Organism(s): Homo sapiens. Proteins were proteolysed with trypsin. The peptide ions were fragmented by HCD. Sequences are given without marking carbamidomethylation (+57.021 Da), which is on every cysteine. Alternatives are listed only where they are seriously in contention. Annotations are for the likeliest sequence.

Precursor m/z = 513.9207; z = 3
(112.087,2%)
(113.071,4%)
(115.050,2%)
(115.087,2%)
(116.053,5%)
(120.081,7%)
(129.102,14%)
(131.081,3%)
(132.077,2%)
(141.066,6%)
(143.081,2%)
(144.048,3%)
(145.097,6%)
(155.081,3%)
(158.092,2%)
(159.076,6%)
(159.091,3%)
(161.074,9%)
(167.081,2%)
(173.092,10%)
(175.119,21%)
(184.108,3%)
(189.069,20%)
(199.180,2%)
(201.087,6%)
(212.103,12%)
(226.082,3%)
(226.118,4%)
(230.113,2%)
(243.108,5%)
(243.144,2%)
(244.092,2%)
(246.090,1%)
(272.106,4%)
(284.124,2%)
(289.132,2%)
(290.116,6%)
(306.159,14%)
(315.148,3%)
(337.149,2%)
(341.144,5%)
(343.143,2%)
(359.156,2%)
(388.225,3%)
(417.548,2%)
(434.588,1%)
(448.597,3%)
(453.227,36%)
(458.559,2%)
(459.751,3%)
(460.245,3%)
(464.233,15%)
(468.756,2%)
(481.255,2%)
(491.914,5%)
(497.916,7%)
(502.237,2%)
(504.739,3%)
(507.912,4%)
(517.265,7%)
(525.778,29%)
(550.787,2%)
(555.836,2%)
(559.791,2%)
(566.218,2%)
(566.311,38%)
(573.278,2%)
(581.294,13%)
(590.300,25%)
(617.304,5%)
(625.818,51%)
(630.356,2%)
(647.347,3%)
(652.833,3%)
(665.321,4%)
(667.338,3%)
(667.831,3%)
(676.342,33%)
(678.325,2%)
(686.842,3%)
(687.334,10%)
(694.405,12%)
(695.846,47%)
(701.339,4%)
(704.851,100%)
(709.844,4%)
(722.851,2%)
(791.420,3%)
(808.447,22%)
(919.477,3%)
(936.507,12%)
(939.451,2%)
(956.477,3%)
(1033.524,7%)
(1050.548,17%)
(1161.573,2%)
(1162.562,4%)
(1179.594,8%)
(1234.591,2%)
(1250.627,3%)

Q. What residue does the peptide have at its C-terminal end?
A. R, that is, arginine.

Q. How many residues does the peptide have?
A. Its length is 13 residues.

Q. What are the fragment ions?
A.
immonium R-NH3: 112.09
immonium F: 120.08
internal-GT-CO: 131.08
internal-GT-H2O: 141.07
internal-TA-CO: 145.10
internal-TA-H2O: 155.08
y1-NH3: 158.09
internal-GT: 159.08
a2: 161.07
internal-TA: 173.09
y1: 175.12
b2: 189.07
internal-AE: 201.09
internal-GTA-H2O: 212.10
internal-EN-H2O: 226.08
internal-GTA: 230.11
internal-NQ: 243.11
internal-NK: 243.14
internal-EN: 244.09
b3-H2O: 272.11
y2-NH3: 289.13
b3: 290.12
y2: 306.16
b4-H2O: 343.14
internal-GTAE: 359.16
y10^3: 417.55
y3: 453.23
y7-NH3^2: 460.25
y7^2: 468.76
prec-H2O^3: 507.91
y8-NH3^2: 517.27
y8^2: 525.78
y4: 566.31
y9-H2O^2: 581.29
y9^2: 590.30
y10-NH3^2: 617.30
y10^2: 625.82
y11-H2O^2: 667.34
y11-NH3^2: 667.83
y11^2: 676.34
y5: 694.41
y12-H2O^2: 695.85
y12^2: 704.85
y6-NH3: 791.42
y6: 808.45
y7-NH3: 919.48
y7: 936.51
y8-NH3: 1033.52
y8: 1050.55
y9-H2O: 1161.57
y9-NH3: 1162.56
y9: 1179.59
b11: 1234.59
y10: 1250.63

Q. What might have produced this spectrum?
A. MGTAENQNKLFMR [near certain, 99%]